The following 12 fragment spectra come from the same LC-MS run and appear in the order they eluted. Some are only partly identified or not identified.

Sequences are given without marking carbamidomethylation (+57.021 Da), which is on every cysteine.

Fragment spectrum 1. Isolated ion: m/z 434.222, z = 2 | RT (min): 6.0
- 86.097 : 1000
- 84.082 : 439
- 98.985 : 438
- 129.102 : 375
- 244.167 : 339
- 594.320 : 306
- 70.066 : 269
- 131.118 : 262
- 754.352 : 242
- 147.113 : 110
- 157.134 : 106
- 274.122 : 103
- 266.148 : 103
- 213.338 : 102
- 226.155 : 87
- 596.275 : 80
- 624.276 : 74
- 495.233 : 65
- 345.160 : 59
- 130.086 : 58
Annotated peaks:
- 147.113: y1
- 244.167: y2
- 594.320: y5
- 754.352: y6
- 274.122: b2
- 345.160: b3
- 624.276: b5
- 129.102: y1-H2O
- 130.086: y1-NH3
- 226.155: y2-H2O
- 70.066: imm(P)
- 84.082: imm(K-NH3)
- 86.097: imm(L/I)
Peptide call: LCAKEPK with a sodium ion in place of a proton (+21.982 Da); the site is not settled
Conf.: probable, 90%

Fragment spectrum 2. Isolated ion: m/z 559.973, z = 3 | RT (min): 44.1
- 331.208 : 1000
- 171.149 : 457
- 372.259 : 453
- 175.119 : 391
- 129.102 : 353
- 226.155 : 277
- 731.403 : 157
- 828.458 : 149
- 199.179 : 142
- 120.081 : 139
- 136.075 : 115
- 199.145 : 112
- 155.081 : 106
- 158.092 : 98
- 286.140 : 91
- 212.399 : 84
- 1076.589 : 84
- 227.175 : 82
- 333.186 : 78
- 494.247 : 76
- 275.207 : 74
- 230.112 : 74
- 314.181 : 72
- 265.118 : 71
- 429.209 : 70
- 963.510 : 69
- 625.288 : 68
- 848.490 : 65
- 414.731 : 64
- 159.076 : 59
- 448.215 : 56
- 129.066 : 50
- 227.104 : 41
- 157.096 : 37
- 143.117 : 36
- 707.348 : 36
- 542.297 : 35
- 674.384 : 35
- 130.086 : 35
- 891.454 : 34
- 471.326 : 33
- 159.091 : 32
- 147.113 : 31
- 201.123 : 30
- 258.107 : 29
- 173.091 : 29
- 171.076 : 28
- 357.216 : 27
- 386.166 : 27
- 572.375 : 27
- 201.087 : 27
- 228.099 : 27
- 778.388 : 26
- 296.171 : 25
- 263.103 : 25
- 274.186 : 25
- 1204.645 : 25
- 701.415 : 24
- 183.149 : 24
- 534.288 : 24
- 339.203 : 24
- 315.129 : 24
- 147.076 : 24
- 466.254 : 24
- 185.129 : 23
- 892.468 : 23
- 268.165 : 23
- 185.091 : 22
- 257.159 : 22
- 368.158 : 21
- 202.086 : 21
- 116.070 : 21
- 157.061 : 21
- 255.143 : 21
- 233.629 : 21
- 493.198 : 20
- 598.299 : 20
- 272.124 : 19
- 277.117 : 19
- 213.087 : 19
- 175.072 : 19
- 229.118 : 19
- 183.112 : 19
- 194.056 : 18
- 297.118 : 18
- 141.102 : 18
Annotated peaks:
- 147.113: y1
- 275.207: y2
- 372.259: y3
- 471.326: y4
- 572.375: y5
- 701.415: y6
- 848.490: y7
- 963.510: y8
- 1076.589: y9
- 1204.645: y11
- 199.145: b2
- 129.102: y1-H2O
- 130.086: y1-NH3
- 268.165: b3-H2O
- 171.149: a2
- 230.112: TGA internal
- 120.081: imm(F)
Peptide call: VVSSTGALDFT(+27.99)TVPKK
Conf.: probable, 85%

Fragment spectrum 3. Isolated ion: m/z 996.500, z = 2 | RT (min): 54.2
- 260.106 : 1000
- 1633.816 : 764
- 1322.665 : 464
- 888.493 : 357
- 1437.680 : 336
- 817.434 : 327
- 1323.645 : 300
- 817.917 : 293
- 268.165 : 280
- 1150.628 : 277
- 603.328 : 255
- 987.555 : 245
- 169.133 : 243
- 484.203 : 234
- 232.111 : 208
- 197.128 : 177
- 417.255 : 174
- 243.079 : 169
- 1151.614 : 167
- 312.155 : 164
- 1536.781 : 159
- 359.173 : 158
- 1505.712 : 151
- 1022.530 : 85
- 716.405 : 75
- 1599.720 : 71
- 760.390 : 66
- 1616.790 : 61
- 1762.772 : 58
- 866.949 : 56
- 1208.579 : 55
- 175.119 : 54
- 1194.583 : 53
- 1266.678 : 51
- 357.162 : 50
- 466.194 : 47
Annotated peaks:
- 417.255: y3
- 716.405: y6
- 888.493: y8
- 987.555: y9
- 1150.628: y10
- 1322.665: y12
- 1536.781: y14
- 1633.816: y15
- 866.949: y16++
- 260.106: b2
- 359.173: b3
- 1616.790: y15-NH3
- 232.111: a2
- 169.133: VP-CO internal
- 197.128: VP internal
- 268.165: VPA internal
- 312.155: PAE(+14.02) internal
- 357.162: CVP internal
- 484.203: PAE(+14.02)GD internal
Peptide call: VCVPAE(+14.02)GDYVATVGE(+14.02)NRK
Conf.: favoured, 75%
Also possible: VCVPAE(+14.02)GDYVATVGENR(+14.02)K (outside chance, 10%)

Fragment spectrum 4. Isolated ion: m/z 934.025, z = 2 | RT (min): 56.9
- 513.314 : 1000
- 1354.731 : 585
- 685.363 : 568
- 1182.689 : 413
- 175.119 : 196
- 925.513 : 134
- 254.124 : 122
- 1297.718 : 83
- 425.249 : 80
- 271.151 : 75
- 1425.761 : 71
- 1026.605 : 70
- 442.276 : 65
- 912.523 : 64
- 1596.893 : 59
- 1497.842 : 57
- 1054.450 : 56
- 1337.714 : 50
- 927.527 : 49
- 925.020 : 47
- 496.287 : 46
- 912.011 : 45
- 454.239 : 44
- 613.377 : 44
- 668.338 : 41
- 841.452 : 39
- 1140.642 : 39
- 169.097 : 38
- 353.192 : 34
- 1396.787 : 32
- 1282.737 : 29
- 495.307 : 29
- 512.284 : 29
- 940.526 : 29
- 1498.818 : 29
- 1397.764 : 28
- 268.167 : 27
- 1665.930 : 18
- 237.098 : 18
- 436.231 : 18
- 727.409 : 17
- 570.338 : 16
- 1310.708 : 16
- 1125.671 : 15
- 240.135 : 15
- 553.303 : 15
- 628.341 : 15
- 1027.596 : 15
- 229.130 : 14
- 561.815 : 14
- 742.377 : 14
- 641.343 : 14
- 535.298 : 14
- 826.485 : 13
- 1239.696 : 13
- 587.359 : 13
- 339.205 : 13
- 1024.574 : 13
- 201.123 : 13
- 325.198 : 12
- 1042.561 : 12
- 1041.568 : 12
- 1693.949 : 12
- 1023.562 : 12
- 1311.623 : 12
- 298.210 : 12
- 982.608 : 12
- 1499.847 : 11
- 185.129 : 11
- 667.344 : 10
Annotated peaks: none made
Peptide call: none found

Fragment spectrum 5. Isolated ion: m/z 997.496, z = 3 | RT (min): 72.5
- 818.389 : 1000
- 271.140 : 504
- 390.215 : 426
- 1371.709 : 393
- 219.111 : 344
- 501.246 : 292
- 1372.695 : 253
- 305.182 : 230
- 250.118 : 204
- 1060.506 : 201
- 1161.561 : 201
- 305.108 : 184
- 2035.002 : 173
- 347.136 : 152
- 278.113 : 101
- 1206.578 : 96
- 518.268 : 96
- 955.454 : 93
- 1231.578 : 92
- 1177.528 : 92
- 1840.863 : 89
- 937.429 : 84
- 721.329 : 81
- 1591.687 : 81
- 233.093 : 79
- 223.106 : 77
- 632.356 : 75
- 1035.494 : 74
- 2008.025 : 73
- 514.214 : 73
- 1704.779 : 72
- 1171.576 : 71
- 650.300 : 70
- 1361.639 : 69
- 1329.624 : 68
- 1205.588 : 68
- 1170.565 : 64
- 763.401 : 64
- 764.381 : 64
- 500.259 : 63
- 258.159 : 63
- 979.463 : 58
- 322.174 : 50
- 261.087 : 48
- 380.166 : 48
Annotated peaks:
- 305.182: y3
- 650.300: y6
- 721.329: y7
- 818.389: y8
- 955.454: y9
- 1231.578: y11
- 1329.624: y23++
- 219.111: b2
- 1035.494: b9
- 518.268: b9++
- 1361.639: b11
- 2035.002: b17
- 1170.565: b20++
- 937.429: y9-H2O
- 1161.561: b20-H2O++
- 514.214: PAETN(+0.98) internal
Peptide call: FAISTEETRYYLNGIYLHPAETN(+0.98)GTK at M+1
Conf.: favoured, 65%

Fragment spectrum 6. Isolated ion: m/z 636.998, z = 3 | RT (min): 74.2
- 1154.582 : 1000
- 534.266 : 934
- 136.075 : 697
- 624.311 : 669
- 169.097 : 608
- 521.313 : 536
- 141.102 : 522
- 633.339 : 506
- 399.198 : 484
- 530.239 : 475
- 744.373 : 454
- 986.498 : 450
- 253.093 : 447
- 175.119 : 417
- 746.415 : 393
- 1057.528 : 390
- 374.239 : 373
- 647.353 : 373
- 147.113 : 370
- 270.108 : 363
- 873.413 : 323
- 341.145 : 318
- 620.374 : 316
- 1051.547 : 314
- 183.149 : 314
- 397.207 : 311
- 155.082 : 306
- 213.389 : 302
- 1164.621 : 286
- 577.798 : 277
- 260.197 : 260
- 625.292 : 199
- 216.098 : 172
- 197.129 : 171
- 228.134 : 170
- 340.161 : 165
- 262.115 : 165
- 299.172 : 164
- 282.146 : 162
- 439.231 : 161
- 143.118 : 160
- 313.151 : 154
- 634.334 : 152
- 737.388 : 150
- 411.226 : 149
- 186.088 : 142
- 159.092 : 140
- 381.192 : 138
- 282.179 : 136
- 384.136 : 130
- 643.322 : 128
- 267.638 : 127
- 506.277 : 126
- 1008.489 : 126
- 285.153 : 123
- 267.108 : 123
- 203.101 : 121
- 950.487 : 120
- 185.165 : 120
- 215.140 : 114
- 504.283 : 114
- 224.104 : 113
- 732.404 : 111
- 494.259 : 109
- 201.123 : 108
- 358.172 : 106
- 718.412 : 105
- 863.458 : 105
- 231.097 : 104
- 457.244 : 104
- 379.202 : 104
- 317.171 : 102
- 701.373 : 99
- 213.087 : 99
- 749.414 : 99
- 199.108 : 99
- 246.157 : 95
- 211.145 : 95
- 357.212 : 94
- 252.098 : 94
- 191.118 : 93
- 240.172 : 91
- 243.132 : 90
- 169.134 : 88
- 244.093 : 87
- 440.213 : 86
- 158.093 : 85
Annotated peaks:
- 147.113: y1
- 399.198: y3
- 873.413: y7
- 986.498: y8
- 1057.528: y9
- 1154.582: y10
- 577.798: y10++
- 634.334: y11++
- 216.098: b2
- 358.172: b4
- 457.244: b5
- 381.192: y3-H2O
- 270.108: b3-NH3
- 340.161: b4-H2O
- 341.145: b4-NH3
- 439.231: b5-H2O
- 440.213: b5-NH3
- 624.311: b7-H2O
- 625.292: b7-NH3
- 737.388: b8-H2O
- 282.179: LPA internal
- 285.153: VQG internal
- 299.172: AVQ internal
Peptide call: QSAAVQGLPALE(+14.02)ALM(+15.99)HDK
Conf.: outside chance, 25%
Also possible: QSAAVQGLPALEALM(+15.99)HD(+14.02)K (outside chance, 20%)

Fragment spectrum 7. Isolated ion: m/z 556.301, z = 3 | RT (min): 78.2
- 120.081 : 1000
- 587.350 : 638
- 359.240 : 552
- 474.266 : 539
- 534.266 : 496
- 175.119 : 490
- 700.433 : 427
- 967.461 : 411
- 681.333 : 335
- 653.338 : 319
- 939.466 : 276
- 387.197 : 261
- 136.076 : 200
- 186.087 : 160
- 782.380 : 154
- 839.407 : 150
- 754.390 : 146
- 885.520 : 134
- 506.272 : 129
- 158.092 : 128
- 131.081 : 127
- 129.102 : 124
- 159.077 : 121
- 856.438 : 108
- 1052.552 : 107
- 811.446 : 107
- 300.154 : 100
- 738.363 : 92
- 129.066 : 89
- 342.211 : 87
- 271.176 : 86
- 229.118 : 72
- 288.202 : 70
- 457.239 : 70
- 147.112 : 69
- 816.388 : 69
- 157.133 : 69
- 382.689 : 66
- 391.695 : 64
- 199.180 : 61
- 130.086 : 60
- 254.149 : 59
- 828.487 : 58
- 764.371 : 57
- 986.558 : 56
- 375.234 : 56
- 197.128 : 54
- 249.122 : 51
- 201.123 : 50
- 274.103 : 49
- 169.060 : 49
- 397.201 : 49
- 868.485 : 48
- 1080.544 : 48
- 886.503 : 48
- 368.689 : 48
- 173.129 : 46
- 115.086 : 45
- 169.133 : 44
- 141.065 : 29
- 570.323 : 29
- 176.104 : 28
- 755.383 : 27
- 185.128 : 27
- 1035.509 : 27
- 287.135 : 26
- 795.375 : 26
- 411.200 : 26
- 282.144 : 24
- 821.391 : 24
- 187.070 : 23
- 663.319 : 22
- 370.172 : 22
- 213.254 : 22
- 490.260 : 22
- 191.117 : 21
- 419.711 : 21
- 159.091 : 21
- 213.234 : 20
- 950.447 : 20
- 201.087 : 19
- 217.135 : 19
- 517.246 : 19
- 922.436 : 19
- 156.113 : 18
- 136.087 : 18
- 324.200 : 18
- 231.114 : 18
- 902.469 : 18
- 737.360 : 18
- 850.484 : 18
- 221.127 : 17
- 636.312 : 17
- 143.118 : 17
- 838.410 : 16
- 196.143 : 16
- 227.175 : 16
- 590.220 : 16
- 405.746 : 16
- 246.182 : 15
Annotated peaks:
- 175.119: y1
- 288.202: y2
- 359.240: y3
- 474.266: y4
- 587.350: y5
- 700.433: y6
- 828.487: y7
- 885.520: y8
- 986.558: y9
- 387.197: b3
- 534.266: b4
- 681.333: b5
- 782.380: b6
- 391.695: b6++
- 839.407: b7
- 967.461: b8
- 1080.544: b9
- 158.092: y1-NH3
- 271.176: y2-NH3
- 342.211: y3-NH3
- 457.239: y4-NH3
- 570.323: y5-NH3
- 405.746: y7-H2O++
- 868.485: y8-NH3
- 370.172: b3-NH3
- 663.319: b5-H2O
- 764.371: b6-H2O
- 382.689: b6-H2O++
- 821.391: b7-H2O
- 411.200: b7-H2O++
- 506.272: a4
- 653.338: a5
- 754.390: a6
- 939.466: a8
- 1052.552: a9
- 131.081: TG-CO internal
- 141.065: TG-H2O internal
- 157.133: AL-CO internal
- 159.077: TG internal
- 185.128: AL internal
- 186.087: GQ internal
- 187.070: DA internal
- 199.180: LL-CO internal
- 201.123: LD-CO internal
- 221.127: FT-CO internal
- 227.175: LL internal
- 229.118: LD internal
- 231.114: FT-H2O internal
- 249.122: FT internal
- 287.135: TGQ internal
- 300.154: LDA internal
- 120.081: imm(F)
Peptide call: RSE(+14.02)FFTGQLLDALR
Conf.: outside chance, 35%
Also possible: R(+14.02)SEFFTGQLLDALR (outside chance, 25%); R(+14.02)SEFFTGQLLDAIR (outside chance, 25%)

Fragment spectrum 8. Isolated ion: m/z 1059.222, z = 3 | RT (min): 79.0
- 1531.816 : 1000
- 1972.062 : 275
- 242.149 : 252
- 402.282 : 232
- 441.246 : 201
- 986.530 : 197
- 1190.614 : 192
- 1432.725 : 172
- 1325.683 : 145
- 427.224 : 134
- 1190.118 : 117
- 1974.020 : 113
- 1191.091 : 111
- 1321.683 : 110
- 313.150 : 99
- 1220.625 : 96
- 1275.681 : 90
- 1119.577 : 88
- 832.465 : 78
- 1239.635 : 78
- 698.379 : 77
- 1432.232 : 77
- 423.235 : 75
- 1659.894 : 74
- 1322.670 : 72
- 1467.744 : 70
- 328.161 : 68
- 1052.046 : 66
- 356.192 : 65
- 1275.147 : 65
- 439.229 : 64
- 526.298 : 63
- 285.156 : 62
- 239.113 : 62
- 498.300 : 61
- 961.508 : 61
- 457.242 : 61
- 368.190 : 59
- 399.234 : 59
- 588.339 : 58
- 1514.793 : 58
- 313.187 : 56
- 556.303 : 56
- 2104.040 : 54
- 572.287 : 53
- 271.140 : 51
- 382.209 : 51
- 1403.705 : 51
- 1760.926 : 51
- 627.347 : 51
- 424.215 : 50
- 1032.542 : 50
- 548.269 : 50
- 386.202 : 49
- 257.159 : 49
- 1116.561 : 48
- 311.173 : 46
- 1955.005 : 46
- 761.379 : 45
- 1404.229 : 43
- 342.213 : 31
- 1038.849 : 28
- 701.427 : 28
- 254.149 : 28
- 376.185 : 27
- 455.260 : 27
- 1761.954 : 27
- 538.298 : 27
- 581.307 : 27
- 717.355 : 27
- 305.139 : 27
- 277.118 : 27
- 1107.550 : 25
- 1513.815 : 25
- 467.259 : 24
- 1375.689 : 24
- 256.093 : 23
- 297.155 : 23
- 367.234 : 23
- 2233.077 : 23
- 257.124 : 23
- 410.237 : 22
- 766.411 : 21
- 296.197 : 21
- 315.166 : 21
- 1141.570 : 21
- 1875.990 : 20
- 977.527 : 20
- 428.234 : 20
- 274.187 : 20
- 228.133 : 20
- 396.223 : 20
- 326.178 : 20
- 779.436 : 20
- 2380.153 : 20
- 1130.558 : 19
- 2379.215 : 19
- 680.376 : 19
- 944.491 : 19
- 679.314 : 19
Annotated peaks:
- 274.187: y2
- 402.282: y3
- 588.339: y5
- 701.427: y6
- 1190.614: y11
- 1659.894: y15
- 1972.062: y18
- 986.530: y18++
- 1052.046: y19++
- 1116.561: y20++
- 2379.215: y21
- 1190.118: y21++
- 1239.635: y22++
- 1275.147: y23++
- 1325.683: y24++
- 1403.705: y26++
- 1432.232: y27++
- 1467.744: y28++
- 242.149: b3
- 313.187: b4
- 427.224: b6
- 526.298: b7
- 627.347: b8
- 698.379: b9
- 257.159: y2-NH3
- 342.213: y6-H2O++
- 1955.005: y18-NH3
- 977.527: y18-H2O++
- 1107.550: y20-H2O++
- 680.376: b9-H2O
- 779.436: b10-H2O
- 1321.683: b27-NH3++
- 399.234: a6
- 498.300: a7
- 228.133: VAG internal
- 285.156: VAGG internal
- 313.150: PNT internal
- 315.166: ADK internal
- 376.185: VFE internal
- 455.260: PNTK(+14.02) internal
- 1432.725: y27++ 13C
Peptide call: AAVAGGVTAVFEMPNTK(+14.02)P(+15.99)LTTSAETLADKVR
Conf.: outside chance, 30%
Also possible: AAVAGGVTAVFEMP(+15.99)NTK(+14.02)PLTTSAETLADKVR (outside chance, 10%)

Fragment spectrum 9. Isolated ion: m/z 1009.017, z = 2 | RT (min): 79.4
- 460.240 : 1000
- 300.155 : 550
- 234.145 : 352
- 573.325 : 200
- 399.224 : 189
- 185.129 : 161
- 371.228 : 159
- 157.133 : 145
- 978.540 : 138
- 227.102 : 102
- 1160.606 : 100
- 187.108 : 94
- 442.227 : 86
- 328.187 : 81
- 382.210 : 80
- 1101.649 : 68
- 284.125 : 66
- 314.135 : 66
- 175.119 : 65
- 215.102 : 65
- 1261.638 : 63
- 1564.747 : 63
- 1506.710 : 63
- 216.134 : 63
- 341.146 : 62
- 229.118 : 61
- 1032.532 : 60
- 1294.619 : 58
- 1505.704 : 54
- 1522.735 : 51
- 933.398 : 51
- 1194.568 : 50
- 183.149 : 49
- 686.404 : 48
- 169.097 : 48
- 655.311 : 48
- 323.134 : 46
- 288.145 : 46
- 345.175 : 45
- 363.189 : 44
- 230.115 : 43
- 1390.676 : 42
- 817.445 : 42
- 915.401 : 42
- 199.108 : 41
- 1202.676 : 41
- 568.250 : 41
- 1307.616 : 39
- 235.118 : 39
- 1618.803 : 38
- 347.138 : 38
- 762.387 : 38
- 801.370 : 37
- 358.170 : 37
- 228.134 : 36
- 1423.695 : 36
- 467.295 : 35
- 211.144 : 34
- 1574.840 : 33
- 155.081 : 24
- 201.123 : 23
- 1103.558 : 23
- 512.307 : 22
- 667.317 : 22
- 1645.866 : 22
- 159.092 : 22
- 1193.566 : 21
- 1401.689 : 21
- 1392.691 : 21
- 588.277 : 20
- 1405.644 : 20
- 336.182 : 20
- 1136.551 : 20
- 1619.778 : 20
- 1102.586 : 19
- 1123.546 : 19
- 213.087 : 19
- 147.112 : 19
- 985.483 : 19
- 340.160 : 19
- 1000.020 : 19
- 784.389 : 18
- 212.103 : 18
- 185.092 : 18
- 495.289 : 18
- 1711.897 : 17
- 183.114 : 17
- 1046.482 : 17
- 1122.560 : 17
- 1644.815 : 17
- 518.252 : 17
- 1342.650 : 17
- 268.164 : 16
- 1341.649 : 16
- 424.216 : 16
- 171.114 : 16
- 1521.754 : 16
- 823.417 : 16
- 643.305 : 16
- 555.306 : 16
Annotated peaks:
- 147.112: y1
- 460.240: y4
- 573.325: y5
- 686.404: y6
- 817.445: y7
- 1032.532: y9
- 1103.558: y10
- 1160.606: y11
- 1261.638: y12
- 1390.676: y13
- 1505.704: y14
- 1618.803: y15
- 185.129: b2
- 300.155: b3
- 399.224: b4
- 512.307: b5
- 985.483: b10
- 187.108: y2-NH3
- 442.227: y4-H2O
- 555.306: y5-H2O
- 157.133: a2
- 371.228: a4
- 1000.020: p-H2O++
- 201.123: ID-CO internal
- 212.103: TGA-H2O internal
- 215.102: DV internal
- 229.118: ID internal
- 230.115: TGA internal
- 314.135: P(+15.99)E(+14.02)G internal
- 328.187: IDV internal
- 347.138: SQM internal
- 1506.710: y14 13C
Peptide call: AIDVIDETGASQMLLP(+15.99)E(+14.02)GK
Conf.: probable, 90%

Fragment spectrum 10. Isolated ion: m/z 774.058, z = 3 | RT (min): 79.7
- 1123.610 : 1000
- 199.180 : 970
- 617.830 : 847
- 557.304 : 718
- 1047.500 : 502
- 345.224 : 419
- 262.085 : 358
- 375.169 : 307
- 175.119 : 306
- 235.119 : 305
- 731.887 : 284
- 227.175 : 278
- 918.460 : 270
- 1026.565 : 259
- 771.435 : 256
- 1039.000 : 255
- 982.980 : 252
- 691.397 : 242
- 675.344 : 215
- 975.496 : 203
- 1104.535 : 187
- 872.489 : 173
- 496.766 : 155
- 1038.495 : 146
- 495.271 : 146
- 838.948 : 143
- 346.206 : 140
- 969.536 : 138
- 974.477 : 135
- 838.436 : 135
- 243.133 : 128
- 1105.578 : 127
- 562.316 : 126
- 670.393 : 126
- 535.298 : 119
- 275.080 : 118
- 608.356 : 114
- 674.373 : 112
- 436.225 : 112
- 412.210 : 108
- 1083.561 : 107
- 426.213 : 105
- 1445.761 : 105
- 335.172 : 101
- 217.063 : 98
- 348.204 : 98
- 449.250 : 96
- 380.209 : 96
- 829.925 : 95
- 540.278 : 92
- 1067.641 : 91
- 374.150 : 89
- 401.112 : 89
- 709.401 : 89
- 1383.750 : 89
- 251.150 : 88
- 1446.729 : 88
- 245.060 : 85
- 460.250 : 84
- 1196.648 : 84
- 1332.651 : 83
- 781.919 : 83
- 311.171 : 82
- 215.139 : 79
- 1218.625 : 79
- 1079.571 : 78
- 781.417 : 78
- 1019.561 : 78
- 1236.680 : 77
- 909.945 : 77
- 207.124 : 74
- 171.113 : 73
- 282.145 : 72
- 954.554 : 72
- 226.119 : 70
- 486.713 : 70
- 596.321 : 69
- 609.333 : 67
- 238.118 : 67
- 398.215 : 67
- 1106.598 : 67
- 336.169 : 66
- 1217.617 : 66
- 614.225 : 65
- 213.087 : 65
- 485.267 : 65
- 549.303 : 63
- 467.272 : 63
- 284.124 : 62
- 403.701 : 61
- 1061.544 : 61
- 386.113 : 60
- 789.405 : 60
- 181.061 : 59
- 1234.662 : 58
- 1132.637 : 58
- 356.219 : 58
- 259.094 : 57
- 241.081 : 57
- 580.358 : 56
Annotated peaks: none made
Peptide call: unidentified

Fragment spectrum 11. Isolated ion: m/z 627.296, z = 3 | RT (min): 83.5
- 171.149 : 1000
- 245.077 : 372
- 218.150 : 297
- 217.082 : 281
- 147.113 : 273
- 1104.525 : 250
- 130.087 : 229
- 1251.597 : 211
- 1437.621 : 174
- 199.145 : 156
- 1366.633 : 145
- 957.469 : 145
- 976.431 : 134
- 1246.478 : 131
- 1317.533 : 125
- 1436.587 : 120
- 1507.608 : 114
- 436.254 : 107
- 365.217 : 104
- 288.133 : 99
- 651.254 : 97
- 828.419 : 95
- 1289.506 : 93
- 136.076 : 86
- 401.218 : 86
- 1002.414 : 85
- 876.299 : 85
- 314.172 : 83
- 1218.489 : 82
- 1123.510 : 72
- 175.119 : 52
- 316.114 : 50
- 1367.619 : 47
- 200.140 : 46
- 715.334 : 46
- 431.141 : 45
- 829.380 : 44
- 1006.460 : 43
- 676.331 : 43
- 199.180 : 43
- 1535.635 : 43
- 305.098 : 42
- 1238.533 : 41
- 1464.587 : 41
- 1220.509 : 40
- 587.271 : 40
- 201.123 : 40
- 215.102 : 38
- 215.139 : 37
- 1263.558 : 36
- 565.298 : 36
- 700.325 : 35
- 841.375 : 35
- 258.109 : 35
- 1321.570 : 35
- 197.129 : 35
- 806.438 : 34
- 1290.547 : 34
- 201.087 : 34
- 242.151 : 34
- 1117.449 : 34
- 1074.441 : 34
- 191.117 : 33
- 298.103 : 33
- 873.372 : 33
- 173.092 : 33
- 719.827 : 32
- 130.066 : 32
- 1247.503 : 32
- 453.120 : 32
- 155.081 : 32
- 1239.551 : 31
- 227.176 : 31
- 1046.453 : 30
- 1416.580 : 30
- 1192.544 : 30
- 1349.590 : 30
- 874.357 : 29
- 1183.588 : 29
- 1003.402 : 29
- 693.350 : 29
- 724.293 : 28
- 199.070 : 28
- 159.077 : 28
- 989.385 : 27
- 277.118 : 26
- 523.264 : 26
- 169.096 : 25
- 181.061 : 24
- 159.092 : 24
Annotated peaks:
- 147.113: y1
- 218.150: y2
- 365.217: y3
- 436.254: y4
- 565.298: y5
- 693.350: y6
- 806.438: y7
- 957.469: y8
- 1104.525: y9
- 1251.597: y10
- 1366.633: y11
- 841.375: y14++
- 199.145: b2
- 314.172: b3
- 1074.441: b9
- 130.087: y1-NH3
- 200.140: y2-H2O
- 201.123: y2-NH3
- 676.331: y6-NH3
- 1349.590: y11-NH3
- 171.149: a2
- 173.092: EA-CO internal
- 201.087: EA internal
- 215.102: VD internal
- 217.082: DE-CO internal
- 242.151: IQ internal
- 245.077: DE internal
- 258.109: QE internal
- 298.103: DEA-H2O internal
- 316.114: DEA internal
- 431.141: DEAD internal
Peptide call: VVDEADFFEIQEAFAK plus a sodium ion in place of a proton (+21.982 Da), site not determined
Conf.: probable, 90%

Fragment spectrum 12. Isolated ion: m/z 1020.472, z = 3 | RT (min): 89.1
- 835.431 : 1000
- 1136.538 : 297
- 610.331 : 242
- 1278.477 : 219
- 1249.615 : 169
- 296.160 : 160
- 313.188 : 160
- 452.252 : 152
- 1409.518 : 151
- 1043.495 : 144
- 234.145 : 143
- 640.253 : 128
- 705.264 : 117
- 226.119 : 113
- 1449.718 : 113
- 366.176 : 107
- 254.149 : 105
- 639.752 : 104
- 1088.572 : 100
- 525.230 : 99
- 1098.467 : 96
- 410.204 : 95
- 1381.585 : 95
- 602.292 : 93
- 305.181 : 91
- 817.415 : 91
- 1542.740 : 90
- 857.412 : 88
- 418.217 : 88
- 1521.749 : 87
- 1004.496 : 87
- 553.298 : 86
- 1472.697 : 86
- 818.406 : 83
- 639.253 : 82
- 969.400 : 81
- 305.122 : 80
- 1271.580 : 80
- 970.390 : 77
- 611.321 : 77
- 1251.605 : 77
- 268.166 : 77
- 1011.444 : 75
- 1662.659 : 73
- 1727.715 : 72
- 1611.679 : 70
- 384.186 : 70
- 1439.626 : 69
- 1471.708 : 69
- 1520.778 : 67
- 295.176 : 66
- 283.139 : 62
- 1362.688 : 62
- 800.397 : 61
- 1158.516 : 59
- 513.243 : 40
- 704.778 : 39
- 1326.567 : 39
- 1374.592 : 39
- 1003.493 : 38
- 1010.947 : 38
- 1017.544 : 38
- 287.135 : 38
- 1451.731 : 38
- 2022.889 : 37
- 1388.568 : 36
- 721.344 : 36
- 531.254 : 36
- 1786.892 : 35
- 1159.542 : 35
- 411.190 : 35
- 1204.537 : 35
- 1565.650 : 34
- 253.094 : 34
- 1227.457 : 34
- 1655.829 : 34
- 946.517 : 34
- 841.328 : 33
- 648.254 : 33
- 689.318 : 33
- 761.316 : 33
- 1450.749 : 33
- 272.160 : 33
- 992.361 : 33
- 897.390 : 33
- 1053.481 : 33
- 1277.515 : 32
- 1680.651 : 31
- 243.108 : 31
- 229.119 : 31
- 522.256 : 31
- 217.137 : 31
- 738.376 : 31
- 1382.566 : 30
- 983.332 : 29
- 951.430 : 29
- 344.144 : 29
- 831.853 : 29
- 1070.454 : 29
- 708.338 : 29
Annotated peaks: none made
Peptide call: no reliable match

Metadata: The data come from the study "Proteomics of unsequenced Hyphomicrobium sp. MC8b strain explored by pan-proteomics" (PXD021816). The sample originates from Hyphomicrobium sp. MC8b. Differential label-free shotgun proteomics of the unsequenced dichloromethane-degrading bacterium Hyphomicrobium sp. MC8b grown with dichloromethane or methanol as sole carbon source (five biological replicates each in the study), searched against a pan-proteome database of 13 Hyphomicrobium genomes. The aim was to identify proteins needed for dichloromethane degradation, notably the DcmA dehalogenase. Sample conditions: strain: MC8b; material: cells; medium: mineral minimal medium; time: exponential phase; genome: PRJEB40967. The protease here was trypsin. The mass spectrometer was Q Exactive HF.